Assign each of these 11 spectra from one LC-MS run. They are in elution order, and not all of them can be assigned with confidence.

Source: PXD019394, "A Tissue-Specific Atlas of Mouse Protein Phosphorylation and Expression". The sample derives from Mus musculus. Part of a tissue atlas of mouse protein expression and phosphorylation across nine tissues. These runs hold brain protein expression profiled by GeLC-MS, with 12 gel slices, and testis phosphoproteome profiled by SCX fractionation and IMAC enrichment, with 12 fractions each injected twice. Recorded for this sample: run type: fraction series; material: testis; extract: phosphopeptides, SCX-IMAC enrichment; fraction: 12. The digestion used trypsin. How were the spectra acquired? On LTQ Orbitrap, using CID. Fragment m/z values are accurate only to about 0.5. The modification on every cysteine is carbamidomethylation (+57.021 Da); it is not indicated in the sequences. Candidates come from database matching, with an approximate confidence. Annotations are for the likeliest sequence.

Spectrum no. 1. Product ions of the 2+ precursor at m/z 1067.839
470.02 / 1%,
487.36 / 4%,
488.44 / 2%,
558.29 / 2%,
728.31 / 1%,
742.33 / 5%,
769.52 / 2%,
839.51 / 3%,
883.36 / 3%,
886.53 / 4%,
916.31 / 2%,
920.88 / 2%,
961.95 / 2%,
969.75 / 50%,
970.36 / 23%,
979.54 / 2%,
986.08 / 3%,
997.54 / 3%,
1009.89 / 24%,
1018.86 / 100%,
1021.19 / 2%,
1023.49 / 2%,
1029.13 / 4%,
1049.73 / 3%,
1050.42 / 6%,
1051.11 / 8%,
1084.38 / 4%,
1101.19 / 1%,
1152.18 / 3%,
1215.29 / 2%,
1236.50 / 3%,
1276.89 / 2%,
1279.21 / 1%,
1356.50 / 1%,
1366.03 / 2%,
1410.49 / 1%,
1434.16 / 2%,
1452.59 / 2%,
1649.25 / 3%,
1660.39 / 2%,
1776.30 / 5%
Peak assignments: 487.36: y4, 488.44: y4 M+1, 558.29: b5, 742.33: b7-H3PO4, 986.08: b9-H3PO4, 1018.86: parent-H3PO4++, 1051.11: y8, 1084.38: b9, 1776.30: b14
Candidate: SGRQES[Phospho]DEDS[Phospho]DS[Phospho]DQPSR [likely, 80%]; else S[Phospho]GRQESDEDS[Phospho]DS[Phospho]DQPSR [unlikely, 15%]
The doubt is over which residue is modified.
Neutral mass: 2133.663 Da

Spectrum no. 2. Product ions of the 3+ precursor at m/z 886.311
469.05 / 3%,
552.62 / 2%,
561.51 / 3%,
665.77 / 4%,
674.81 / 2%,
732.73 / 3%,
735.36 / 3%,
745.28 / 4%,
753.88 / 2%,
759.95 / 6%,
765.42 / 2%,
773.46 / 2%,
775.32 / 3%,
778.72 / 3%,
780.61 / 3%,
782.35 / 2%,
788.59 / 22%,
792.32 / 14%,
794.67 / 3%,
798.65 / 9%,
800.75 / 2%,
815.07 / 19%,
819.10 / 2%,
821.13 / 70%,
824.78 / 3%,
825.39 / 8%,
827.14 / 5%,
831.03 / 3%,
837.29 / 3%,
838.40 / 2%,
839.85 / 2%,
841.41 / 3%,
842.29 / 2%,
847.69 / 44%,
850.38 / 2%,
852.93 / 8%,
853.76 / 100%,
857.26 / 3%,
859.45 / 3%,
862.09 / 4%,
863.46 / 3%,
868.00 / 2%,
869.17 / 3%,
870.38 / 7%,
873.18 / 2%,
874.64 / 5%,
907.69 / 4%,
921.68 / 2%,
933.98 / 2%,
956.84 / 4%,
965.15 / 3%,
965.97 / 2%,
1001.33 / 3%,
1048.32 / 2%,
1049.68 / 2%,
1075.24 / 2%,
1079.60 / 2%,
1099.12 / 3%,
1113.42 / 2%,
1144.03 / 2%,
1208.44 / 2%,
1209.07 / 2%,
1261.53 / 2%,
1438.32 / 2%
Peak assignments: 674.81: y11++, 735.36: y6, 745.28: b7, 788.59: b20-H2O+++, 792.32: y20-H3PO4+++, 853.76: parent-H3PO4+++, 869.17: b15-H3PO4++, 907.69: y15-H3PO4++, 956.84: y15++, 1099.12: b19-H3PO4++, 1208.44: y19++
Candidate: SPGKLFDS[Phospho]S[Phospho]DDEDS[Phospho]DSKEDSTR [possible, 45%]; else SPGKLFDS[Phospho]S[Phospho]DDEDSDS[Phospho]KEDSTR [unlikely, 15%]; else SPGKLFDS[Phospho]S[Phospho]DDEDSDSKEDS[Phospho]TR [unlikely, 5%]; else S[Phospho]PGKLFDSS[Phospho]DDEDS[Phospho]DSKEDSTR [unlikely, 5%]
The doubt is over which residue is modified.
Neutral mass: 2655.911 Da

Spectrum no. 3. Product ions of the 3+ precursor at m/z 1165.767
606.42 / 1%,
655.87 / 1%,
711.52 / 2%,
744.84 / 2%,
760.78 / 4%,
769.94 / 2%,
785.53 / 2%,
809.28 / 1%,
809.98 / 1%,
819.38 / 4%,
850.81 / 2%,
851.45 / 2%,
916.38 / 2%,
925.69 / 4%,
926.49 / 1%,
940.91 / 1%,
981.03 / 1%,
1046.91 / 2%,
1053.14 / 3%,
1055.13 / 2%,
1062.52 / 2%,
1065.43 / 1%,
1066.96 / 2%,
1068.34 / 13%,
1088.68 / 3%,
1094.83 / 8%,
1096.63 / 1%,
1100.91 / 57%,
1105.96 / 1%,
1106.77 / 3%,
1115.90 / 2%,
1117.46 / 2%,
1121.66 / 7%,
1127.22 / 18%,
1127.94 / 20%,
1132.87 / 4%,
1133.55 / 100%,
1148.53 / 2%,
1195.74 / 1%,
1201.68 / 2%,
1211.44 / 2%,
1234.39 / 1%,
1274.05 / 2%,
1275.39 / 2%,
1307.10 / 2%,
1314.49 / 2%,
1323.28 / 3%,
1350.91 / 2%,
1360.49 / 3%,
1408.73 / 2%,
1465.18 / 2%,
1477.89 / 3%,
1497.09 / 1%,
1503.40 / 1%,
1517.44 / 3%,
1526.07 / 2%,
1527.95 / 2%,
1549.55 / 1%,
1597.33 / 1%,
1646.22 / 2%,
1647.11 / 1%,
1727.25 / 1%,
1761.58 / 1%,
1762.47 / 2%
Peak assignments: 744.84: y12-H3PO4++, 1133.55: parent-H3PO4+++, 1274.05: y21-H3PO4++, 1323.28: y21++, 1477.89: b26-H3PO4++, 1517.44: b26-H2O++
Candidate: SNTTCDGDKESEIEDVET[Phospho]DS[Phospho]GNS[Phospho]PEDLRR [unlikely, 30%]; else SNTTCDGDKES[Phospho]EIEDVETDS[Phospho]GNS[Phospho]PEDLRR [unlikely, 20%]; else SNTTCDGDKES[Phospho]EIEDVET[Phospho]DSGNS[Phospho]PEDLRR [unlikely, 15%]; else S[Phospho]NTTCDGDKESEIEDVETDS[Phospho]GNS[Phospho]PEDLRR [unlikely, 5%]
The doubt is over which residue is modified.
Neutral mass: 3494.279 Da

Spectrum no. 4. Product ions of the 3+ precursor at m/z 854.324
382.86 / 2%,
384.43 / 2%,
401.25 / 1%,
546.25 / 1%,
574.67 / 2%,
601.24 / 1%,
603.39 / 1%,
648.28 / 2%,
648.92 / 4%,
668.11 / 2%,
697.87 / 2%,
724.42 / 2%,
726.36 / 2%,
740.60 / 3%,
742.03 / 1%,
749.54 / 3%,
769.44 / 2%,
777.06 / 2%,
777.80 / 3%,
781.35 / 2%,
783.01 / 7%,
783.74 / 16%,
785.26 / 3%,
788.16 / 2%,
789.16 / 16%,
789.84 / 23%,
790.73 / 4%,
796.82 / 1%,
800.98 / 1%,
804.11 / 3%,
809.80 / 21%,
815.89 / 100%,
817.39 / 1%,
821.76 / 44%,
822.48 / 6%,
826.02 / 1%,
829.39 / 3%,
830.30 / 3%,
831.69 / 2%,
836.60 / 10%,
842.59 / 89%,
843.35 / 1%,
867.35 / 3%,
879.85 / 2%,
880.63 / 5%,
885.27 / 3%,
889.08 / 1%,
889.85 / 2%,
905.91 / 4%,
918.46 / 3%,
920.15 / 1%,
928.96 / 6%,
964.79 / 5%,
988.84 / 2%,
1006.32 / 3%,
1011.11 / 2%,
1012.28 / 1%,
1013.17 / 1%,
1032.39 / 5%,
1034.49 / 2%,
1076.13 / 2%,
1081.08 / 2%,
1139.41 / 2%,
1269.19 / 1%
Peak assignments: 648.28: y9++, 697.87: y10++, 785.26: b6-NH3, 789.84: y12++, 821.76: parent-H3PO4+++, 867.35: y6, 885.27: b7-H3PO4, 928.96: y14++
Candidate: ERDHS[Phospho]PT[Phospho]PSVFNS[Phospho]DEERYR [probable, 90%]; else ERDHS[Phospho]PTPS[Phospho]VFNS[Phospho]DEERYR [unlikely, 5%]
The doubt is over which residue is modified.
Share of listed intensity explained: 19%
Bond coverage: 5 of 18
Neutral mass: 2559.950 Da

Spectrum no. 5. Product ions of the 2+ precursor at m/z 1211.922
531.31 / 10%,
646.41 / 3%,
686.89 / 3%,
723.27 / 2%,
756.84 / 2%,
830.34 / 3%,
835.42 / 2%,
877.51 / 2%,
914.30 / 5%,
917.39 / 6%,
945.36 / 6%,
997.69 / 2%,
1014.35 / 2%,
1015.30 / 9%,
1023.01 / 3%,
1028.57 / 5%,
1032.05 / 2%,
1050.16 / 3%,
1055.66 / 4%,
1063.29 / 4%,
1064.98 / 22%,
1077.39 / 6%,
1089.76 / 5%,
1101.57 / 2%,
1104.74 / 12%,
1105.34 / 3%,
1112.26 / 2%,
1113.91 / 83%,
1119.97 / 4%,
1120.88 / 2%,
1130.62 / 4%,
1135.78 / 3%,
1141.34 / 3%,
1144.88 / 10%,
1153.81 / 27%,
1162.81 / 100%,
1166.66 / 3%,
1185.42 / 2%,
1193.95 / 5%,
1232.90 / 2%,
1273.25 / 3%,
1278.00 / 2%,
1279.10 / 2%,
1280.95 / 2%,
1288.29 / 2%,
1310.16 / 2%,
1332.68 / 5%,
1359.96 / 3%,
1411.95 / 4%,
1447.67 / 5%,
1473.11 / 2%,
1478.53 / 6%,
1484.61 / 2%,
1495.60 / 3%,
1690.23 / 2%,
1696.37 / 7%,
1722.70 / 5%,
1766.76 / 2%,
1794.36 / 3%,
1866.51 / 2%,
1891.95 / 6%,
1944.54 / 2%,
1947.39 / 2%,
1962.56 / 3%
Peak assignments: 531.31: y5, 646.41: y6, 830.34: b8, 877.51: y15-H3PO4++, 945.36: b9, 1015.30: y9, 1028.57: b10-H3PO4, 1130.62: y10, 1162.81: parent-H3PO4++, 1478.53: y12, 1495.60: y13-H3PO4, 1722.70: y14, 1794.36: b16-H3PO4, 1962.56: y16-H2O
Candidate: AKGGEEEEDT[Phospho]S[Phospho]DS[Phospho]DSDGLTLK [likely, 70%]; else AKGGEEEEDT[Phospho]S[Phospho]DSDS[Phospho]DGLTLK [unlikely, 20%]
The doubt is over which residue is modified.
Neutral mass: 2421.829 Da

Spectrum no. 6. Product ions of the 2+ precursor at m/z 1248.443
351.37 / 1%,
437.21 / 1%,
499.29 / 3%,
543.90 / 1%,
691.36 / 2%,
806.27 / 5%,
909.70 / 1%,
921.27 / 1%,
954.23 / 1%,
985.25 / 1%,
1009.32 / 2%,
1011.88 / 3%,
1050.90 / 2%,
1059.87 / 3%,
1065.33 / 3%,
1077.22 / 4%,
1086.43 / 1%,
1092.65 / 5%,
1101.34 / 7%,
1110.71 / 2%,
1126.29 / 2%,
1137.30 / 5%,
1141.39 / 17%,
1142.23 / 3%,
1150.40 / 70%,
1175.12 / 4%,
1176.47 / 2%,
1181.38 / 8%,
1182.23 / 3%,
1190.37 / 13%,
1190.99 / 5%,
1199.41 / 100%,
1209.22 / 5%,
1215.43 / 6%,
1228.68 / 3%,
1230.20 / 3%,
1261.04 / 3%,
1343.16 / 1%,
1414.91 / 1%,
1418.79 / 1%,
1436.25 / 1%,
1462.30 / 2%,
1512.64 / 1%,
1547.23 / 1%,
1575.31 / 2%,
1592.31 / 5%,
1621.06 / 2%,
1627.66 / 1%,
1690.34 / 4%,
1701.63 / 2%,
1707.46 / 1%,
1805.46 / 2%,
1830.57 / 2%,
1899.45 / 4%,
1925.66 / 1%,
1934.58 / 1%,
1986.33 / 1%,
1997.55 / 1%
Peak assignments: 499.29: b4, 806.27: y7, 921.27: y8, 1077.22: b8, 1126.29: b19-H3PO4++, 1137.30: y10, 1199.41: parent-H3PO4++, 1575.31: b12, 1592.31: b13-H3PO4, 1690.34: b13, 1707.46: b14-H3PO4, 1805.46: b14, 1899.45: y16-H3PO4, 1934.58: b16-H3PO4
Candidate: KRVDS[Phospho]ES[Phospho]DS[Phospho]DSEDDINSVMK [possible, 55%]; else KRVDS[Phospho]ES[Phospho]DSDS[Phospho]EDDINSVMK [unlikely, 30%]; else KRVDS[Phospho]ESDS[Phospho]DS[Phospho]EDDINSVMK [unlikely, 5%]
The doubt is over which residue is modified.
Neutral mass: 2494.871 Da

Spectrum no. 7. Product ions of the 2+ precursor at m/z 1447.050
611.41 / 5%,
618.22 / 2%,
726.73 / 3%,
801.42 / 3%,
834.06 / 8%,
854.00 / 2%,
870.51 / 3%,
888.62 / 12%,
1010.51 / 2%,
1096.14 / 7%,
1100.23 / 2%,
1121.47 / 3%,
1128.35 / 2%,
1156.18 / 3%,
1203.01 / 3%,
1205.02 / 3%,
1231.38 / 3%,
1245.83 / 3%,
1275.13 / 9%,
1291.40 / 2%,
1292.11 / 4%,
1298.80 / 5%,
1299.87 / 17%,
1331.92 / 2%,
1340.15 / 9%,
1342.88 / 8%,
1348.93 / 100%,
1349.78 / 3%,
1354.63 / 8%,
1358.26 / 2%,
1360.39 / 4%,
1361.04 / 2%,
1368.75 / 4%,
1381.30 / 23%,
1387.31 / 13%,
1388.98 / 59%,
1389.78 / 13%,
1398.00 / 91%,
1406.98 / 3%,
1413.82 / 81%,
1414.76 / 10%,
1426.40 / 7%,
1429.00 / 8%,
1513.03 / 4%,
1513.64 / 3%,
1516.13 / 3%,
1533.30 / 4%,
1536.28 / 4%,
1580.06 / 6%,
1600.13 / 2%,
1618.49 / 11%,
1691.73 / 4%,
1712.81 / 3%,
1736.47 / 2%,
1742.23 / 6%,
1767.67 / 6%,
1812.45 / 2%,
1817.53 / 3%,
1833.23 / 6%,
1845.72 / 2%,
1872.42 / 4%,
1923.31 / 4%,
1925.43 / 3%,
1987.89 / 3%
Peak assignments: 611.41: b5, 801.42: y7, 870.51: y8-H2O, 888.62: y8 or b13++, 1010.51: b8-H3PO4, 1231.38: y11, 1275.13: b9, 1381.30: y22-H2O++, 1387.31: b10-NH3, 1398.00: parent-H3PO4++, 1533.30: b11, 1618.49: y14, 1767.67: y15-H2O, 1872.42: b14-H2O
Candidate: NRKPDYS[Phospho]S[Phospho]S[Phospho]EEELDDSPDVLDSR [unlikely, 20%]; else NRKPDY[Phospho]SS[Phospho]S[Phospho]EEELDDSPDVLDSR [unlikely, 10%]; else NRKPDYS[Phospho]S[Phospho]SEEELDDS[Phospho]PDVLDSR [unlikely, 5%]; else NRKPDY[Phospho]S[Phospho]SS[Phospho]EEELDDSPDVLDSR [unlikely, 5%]
The doubt is over which residue is modified.
Neutral mass: 2892.085 Da

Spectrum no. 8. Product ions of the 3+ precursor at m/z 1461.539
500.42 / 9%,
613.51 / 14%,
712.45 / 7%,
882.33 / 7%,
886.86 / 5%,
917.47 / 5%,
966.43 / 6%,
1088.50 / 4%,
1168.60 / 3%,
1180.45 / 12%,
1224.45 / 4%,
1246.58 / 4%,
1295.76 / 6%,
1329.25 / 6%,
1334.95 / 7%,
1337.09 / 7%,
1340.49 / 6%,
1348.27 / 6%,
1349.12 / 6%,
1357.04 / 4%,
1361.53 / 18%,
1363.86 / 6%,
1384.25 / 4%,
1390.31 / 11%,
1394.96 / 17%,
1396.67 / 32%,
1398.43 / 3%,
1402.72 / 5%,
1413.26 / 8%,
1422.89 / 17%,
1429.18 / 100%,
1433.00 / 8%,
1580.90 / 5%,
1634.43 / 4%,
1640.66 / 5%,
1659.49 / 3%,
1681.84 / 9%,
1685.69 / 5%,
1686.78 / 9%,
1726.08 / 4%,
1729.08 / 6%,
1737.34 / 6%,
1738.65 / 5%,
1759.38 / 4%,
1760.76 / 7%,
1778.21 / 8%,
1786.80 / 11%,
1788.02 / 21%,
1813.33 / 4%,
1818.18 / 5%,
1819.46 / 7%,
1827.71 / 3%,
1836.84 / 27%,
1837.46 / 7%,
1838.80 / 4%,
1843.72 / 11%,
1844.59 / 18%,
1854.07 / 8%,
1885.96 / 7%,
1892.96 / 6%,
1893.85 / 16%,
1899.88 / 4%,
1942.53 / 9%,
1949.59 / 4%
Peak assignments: 500.42: y4, 613.51: y5, 882.33: b15++, 1180.45: y19++, 1422.89: y12, 1429.18: parent-H3PO4+++, 1433.00: y23++, 1580.90: y25++, 1686.78: y14-H2O, 1786.80: b29++, 1885.96: b31++, 1942.53: b32++
Candidate: MAPPPKEVEEDS[Phospho]EDEEMS[Phospho]EDEDDS[Phospho]S[Phospho]GEEEVVIPQKK [likely, 65%]
Neutral mass: 4381.595 Da

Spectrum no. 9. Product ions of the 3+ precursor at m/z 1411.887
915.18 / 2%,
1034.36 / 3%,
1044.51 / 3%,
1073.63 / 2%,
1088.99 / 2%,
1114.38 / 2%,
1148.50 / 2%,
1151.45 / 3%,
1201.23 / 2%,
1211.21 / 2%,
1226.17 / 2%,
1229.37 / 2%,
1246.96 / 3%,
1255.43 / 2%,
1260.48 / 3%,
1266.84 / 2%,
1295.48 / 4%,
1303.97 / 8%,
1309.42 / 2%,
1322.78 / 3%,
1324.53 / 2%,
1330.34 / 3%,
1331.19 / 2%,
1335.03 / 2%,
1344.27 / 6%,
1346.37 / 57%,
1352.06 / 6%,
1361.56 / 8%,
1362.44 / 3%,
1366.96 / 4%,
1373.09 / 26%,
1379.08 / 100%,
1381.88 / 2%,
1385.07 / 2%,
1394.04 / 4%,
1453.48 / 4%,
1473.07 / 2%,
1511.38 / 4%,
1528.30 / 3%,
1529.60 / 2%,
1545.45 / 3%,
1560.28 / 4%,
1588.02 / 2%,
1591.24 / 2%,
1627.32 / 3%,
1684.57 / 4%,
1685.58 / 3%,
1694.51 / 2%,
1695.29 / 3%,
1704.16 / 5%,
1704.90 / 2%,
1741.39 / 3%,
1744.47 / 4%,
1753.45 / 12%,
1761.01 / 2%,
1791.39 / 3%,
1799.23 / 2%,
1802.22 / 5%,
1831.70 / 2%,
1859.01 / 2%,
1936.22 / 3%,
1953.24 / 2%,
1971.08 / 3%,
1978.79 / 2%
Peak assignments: 915.18: y16-H3PO4++, 1044.51: y18-H3PO4++, 1088.99: b19++, 1201.23: y20++, 1229.37: y10, 1303.97: b23++, 1309.42: b12-H2O, 1361.56: b24++, 1379.08: parent-H3PO4+++, 1511.38: y12, 1528.30: y13-H3PO4, 1684.57: b15, 1685.58: b15 M+1, 1741.39: y14, 1753.45: y29++, 1802.22: y30++, 1831.70: b16, 1936.22: b33++
Candidate: MAGQEIPEEGREVEEFSEEEDADDS[Phospho]DDS[Phospho]EAEKQSQK as its M+1 isotope [possible, 55%]; else MAGQEIPEEGREVEEFSEEEDADDS[Phospho]DDSEAEKQS[Phospho]QK as its M+1 isotope [unlikely, 20%]; else MAGQEIPEEGREVEEFSEEEDADDSDDS[Phospho]EAEKQS[Phospho]QK as its M+1 isotope [unlikely, 15%]
The doubt is over which residue is modified.
Neutral mass: 4232.639 Da (M+1 peak)

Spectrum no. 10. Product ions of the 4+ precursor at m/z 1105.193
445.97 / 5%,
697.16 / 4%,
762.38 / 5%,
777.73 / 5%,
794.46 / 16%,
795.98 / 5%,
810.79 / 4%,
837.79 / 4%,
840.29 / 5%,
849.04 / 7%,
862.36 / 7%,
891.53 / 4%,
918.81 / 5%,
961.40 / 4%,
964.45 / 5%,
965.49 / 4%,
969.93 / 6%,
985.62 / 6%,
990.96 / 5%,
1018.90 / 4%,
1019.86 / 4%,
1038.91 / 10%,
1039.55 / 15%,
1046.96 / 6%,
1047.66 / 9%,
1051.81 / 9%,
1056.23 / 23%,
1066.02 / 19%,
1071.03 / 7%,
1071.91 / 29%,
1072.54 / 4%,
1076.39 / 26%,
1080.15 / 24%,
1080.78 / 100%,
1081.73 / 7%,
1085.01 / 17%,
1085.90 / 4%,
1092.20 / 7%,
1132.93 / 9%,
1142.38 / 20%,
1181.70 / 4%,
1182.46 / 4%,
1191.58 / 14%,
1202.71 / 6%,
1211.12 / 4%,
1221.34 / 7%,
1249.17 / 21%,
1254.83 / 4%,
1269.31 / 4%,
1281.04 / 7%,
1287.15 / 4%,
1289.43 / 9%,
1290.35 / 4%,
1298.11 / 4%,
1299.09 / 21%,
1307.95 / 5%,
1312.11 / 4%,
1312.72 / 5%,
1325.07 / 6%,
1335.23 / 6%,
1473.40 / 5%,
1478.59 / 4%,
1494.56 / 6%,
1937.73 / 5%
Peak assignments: 445.97: y9++, 762.38: y8, 794.46: y22+++, 849.04: y16++, 862.36: b14++, 969.93: b17-H3PO4++, 1018.90: b17++, 1047.66: y19++ or b18++, 1056.23: b19-H3PO4++ or y20-H3PO4++, 1066.02: y29-H2O+++, 1071.91: y29+++, 1076.39: y11 or b27+++, 1080.78: parent-H3PO4++++, 1142.38: y22-H3PO4++, 1191.58: y12, 1249.17: y24-H3PO4++, 1298.11: y24++, 1312.11: b23-H3PO4++, 1478.59: b13-H3PO4, 1937.73: b16
Candidate: S[Phospho]QLDDHPESDEENFVDVGDDS[Phospho]DDEKFTDADKGTATDAVK as its M+1 isotope [possible, 45%]; else SQLDDHPES[Phospho]DEENFVDVGDDS[Phospho]DDEKFTDADKGTATDAVK as its M+1 isotope [unlikely, 35%]
The doubt is over which residue is modified.
Neutral mass: 4416.743 Da (M+1 peak)

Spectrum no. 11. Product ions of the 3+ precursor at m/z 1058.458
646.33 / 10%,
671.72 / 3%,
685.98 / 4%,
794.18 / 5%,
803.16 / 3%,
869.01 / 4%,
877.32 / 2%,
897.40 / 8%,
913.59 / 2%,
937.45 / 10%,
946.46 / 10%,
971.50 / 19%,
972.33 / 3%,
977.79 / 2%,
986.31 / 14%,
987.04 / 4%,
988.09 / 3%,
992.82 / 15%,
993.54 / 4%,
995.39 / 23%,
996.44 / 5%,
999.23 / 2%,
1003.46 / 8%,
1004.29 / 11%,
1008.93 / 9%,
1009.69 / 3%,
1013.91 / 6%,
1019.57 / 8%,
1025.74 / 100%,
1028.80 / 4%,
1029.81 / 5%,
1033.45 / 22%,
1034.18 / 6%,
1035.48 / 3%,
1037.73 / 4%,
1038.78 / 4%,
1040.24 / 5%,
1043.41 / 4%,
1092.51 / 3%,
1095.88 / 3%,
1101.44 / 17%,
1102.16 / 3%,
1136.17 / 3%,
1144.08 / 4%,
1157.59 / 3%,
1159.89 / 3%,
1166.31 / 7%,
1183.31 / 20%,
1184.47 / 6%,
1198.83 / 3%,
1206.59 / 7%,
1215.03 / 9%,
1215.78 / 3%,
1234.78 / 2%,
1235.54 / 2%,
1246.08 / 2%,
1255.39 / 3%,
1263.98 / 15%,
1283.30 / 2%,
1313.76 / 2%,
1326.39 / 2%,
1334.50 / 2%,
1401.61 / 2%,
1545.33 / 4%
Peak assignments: 646.33: y6, 946.46: b15-H3PO4++, 971.50: y9, 972.33: y9 M+1, 986.31: b15-H2O++, 995.39: b15++, 1025.74: parent-H3PO4+++, 1101.44: b17++, 1157.59: b19-H3PO4++, 1183.31: y11, 1184.47: y11 M+1, 1206.59: b19++, 1215.03: b20-H3PO4++, 1263.98: b20++ or b21-H3PO4++, 1401.61: y13
Candidate: RRQFDEES[Phospho]LESFS[Phospho]SMPDPIDPTTVTK as its M+1 isotope [unlikely, 25%]; else RRQFDEESLES[Phospho]FS[Phospho]SMPDPIDPTTVTK as its M+1 isotope [unlikely, 25%]; else RRQFDEES[Phospho]LES[Phospho]FSSMPDPIDPTTVTK as its M+1 isotope [unlikely, 20%]; else RRQFDEESLES[Phospho]FSS[Phospho]MPDPIDPTTVTK as its M+1 isotope [unlikely, 10%]
The doubt is over which residue is modified.
Neutral mass: 3172.352 Da (M+1 peak)